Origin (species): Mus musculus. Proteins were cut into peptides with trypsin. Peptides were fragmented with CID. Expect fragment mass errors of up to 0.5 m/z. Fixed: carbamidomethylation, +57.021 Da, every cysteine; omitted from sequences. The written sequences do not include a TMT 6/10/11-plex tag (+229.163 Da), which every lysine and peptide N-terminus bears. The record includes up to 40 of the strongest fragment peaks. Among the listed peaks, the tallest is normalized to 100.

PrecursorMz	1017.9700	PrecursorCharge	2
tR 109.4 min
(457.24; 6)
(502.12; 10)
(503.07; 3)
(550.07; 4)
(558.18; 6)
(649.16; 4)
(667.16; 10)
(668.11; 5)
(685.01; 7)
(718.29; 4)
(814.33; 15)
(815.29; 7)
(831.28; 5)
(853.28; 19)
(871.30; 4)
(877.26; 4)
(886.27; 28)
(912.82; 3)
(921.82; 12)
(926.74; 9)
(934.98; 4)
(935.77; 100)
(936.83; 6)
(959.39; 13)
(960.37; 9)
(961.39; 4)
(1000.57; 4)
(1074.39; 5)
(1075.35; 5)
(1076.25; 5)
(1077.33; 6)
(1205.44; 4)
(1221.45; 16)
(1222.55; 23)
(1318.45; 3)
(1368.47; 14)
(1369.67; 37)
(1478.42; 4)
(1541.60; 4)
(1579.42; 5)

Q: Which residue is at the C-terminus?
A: F, phenylalanine.

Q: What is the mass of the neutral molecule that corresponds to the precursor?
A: Evaluating 2 × (m/z − 1.00728) gives 2033.925 Da.

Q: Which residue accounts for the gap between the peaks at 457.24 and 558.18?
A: Measured gap 100.94 versus residue mass 101.05: a match to threonine (T).

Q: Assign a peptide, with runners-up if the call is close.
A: {"QVTCLQDFFGDDDVF": "99%"}

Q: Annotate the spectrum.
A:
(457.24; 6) [b2]
(502.12; 10) [none]
(503.07; 3) [none]
(550.07; 4) [none]
(558.18; 6) [b3]
(649.16; 4) [y6-18]
(667.16; 10) [y6]
(668.11; 5) [y6 isotope]
(685.01; 7) [none]
(718.29; 4) [b4]
(814.33; 15) [b5-17]
(815.29; 7) [b5-17 isotope]
(831.28; 5) [b5]
(853.28; 19) [none]
(871.30; 4) [none]
(877.26; 4) [none]
(886.27; 28) [none]
(912.82; 3) [none]
(921.82; 12) [none]
(926.74; 9) [none]
(934.98; 4) [none]
(935.77; 100) [none]
(936.83; 6) [none]
(959.39; 13) [b6]
(960.37; 9) [b6 isotope]
(961.39; 4) [none]
(1000.57; 4) [none]
(1074.39; 5) [b7]
(1075.35; 5) [none]
(1076.25; 5) [y9]
(1077.33; 6) [none]
(1205.44; 4) [none]
(1221.45; 16) [b8]
(1222.55; 23) [none]
(1318.45; 3) [none]
(1368.47; 14) [b9]
(1369.67; 37) [none]
(1478.42; 4) [none]
(1541.60; 4) [none]
(1579.42; 5) [none]

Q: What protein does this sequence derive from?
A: Serine/threonine-protein kinase DCLK2 (Dclk2, Q6PGN3), residues 251 to 265.

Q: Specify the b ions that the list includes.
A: b2, b3, b4, b5, b6, b7, b8 and b9.

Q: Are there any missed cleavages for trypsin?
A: Missed cleavages: none.

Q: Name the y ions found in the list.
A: y6 and y9.